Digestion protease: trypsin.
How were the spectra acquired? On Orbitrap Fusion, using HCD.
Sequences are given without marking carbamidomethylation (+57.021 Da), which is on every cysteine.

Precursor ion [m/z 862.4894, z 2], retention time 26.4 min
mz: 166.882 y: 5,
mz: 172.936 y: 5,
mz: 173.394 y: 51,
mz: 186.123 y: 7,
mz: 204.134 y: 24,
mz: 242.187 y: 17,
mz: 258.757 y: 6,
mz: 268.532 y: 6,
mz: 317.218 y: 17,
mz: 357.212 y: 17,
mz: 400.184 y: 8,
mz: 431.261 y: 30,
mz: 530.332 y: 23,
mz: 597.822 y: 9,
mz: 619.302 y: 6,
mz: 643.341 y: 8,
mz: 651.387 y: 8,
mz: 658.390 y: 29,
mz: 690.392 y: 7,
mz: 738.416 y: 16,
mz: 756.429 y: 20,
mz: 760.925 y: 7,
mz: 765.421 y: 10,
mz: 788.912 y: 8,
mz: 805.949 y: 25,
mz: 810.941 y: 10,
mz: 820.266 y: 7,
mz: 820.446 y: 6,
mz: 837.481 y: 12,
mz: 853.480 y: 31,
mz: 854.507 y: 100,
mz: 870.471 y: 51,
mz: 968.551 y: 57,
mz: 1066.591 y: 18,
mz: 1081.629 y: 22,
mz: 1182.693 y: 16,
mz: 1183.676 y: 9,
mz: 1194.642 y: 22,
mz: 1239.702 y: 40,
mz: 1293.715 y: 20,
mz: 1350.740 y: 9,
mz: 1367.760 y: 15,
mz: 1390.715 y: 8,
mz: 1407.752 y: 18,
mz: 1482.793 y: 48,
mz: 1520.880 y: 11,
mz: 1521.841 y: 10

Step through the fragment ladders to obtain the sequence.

With a charge of 2+, the precursor at m/z 862.4894 amounts to 1722.964 Da as a neutral molecule.

y series, read from the C-terminus, starting from water plus a proton (19.018):
y2 204.134: +185.116 = a gap that may be G + K (this step gives no order)
y3 317.218: +113.084 = L/I
y4 431.261: +114.043 = N
y5 530.332: +99.071 = V
y6 658.390: +128.058 = Q
y8 854.507: +196.117 = a gap that may be P + V (this step gives no order)
y9 968.551: +114.044 = N
y10 1081.629: +113.078 = L/I
y11 1182.693: +101.064 = T
y12 1239.702: +57.009 = G
y13 1367.760: +128.058 = Q
y14 1482.793: +115.033 = D
From: last y ion; to: whole peptide (MH+); difference: 241.18 = a gap that may be K + L/I (this step gives no order)

b series (read from the N-terminus; start 1.007, a proton):
b2 242.187: +241.180 = a gap that may be K + L/I (this step gives no order)
b3 357.212: +115.025 = D
b? 643.341: +286.129 = unidentified residues
b? 756.429: +113.088 = L/I
b? 870.471: +114.042 = N
b? 1066.591: +196.120 = a gap that may be P + V (this step gives no order)
b? 1194.642: +128.051 = Q
b? 1293.715: +99.073 = V
b? 1407.752: +114.037 = N
Step from the final b ion to the whole peptide (MH+ - H2O): 298.21 = unidentified residues

Putting the steps together: [241.180]DQGTLN[196.120]QVNL[185.116]. This is not a full sequence. Mass does not tell L from I, so L stands for either.

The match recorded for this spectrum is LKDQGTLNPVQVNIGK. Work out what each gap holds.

LK weighs 241.179, for the gap of 241.180.
PV weighs 196.121, for the gap of 196.120.
GK weighs 185.116, for the gap of 185.116.
Whole peptide: calculated 1722.963 Da, measured 1722.964.

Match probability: 99%
Explained peaks: y2 = 204.134 | y3 = 317.218 | y4 = 431.261 | y5 = 530.332 | y6 = 658.390 | y8 = 854.507 | y9 = 968.551 | y10 = 1081.629 | y11 = 1182.693 | y12 = 1239.702 | y13 = 1367.760 | y14 = 1482.793 | y15(2+) = 805.949 | b2 = 242.187 | b3 = 357.212 | b6 = 643.341 | b7 = 756.429 | b8 = 870.471 | b10 = 1066.591 | b11 = 1194.642 | b11(2+) = 597.822 | b12 = 1293.715 | b13 = 1407.752 | b14(2+) = 760.925 | y2-18 = 186.123 | y8-17 = 837.481 | y13-17 = 1350.740 | b7-18 = 738.416 | b13-17 = 1390.715 | precursor-18(2+) = 853.480